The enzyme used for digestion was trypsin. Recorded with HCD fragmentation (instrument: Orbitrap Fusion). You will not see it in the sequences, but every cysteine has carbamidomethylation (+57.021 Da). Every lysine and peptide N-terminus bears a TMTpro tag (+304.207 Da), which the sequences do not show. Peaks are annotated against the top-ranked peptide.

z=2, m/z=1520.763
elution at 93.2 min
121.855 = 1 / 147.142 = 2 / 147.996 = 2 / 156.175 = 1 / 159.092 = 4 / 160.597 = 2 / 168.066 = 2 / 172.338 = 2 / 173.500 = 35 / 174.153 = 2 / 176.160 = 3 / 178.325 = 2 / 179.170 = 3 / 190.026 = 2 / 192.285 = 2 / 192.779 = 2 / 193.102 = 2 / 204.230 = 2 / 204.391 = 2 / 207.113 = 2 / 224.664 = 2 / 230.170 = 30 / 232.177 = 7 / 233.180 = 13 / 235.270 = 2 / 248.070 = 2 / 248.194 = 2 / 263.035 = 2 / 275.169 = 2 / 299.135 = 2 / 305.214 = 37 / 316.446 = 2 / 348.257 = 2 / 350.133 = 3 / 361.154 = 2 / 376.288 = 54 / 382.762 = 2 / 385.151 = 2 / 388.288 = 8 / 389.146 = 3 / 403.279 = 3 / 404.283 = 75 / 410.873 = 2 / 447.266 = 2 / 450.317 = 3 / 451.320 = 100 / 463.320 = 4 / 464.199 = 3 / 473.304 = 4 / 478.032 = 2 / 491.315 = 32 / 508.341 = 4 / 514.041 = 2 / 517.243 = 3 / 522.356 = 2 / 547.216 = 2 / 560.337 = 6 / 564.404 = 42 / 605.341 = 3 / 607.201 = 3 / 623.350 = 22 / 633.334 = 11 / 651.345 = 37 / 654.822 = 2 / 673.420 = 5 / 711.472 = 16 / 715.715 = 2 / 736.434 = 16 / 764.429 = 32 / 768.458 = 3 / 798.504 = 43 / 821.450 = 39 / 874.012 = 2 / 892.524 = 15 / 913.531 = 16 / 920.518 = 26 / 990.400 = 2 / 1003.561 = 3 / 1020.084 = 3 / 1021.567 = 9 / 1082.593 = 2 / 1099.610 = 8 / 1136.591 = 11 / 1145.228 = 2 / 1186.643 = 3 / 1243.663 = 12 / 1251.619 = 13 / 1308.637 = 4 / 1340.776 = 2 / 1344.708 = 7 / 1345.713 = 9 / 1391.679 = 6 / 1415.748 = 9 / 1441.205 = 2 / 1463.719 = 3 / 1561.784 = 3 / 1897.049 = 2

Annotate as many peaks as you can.
y1 451.320
b1 404.283
a1 376.288
y4 798.504
y2 564.404
b5 821.450
b3 651.345
tag ion 305.214
b2 491.315
b4 764.429
b6 920.518
a3 623.350
y5 913.531
a4 736.434
y3 711.472
a6 892.524
b9 1251.619
y8 1243.663
b8 1136.591
b3-H2O 633.334
b7 1021.567
y10 1415.748
y9 13C 1345.713
y6 1099.610
y9 1344.708
b11-CH4SO 1391.679
a2 463.320
W immonium 159.092
b10 1308.637
b2-H2O 473.304
y7 1186.643
b7-H2O 1003.561
int SWD 389.146
int DSF 350.133
b13-CH4SO 1561.784
int SC 248.070
int SCL 361.154
y6-NH3 1082.593

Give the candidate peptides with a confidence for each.
VSCLGVTDDGM[Oxidation]AVATGSWDSFLK
Reliability: confident, 99%

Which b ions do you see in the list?
b1, b2, b3, b4, b5, b6, b7, b8, b9 and b10.

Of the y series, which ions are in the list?
y1, y2, y3, y4, y5, y6, y7, y8, y9 and y10.